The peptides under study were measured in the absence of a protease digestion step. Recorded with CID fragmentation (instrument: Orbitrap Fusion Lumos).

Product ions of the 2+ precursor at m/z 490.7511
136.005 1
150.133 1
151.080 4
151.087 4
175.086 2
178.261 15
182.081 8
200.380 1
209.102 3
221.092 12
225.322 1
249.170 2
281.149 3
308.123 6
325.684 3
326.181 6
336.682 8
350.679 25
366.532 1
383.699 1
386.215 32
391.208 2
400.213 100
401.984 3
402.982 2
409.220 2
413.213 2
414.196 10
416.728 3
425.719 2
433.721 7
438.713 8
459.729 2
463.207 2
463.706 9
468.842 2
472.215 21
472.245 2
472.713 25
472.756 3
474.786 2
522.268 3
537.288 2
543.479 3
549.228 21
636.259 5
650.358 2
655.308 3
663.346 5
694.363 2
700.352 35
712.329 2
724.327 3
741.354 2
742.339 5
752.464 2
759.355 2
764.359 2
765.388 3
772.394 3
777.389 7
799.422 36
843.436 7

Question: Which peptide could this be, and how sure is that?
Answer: HARTAYVY
Posterior probability: 0.90

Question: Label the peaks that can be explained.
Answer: 182.081 y1; 209.102 b2; 281.149 y2; 350.679 b6^2; 391.208 b7-H2O^2; 400.213 b7^2; 413.213 y7-H2O^2; 537.288 b5; 700.352 b6; 772.394 y6; 799.422 b7; 843.436 y7

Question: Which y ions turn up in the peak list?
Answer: y1, y2, y6 and y7.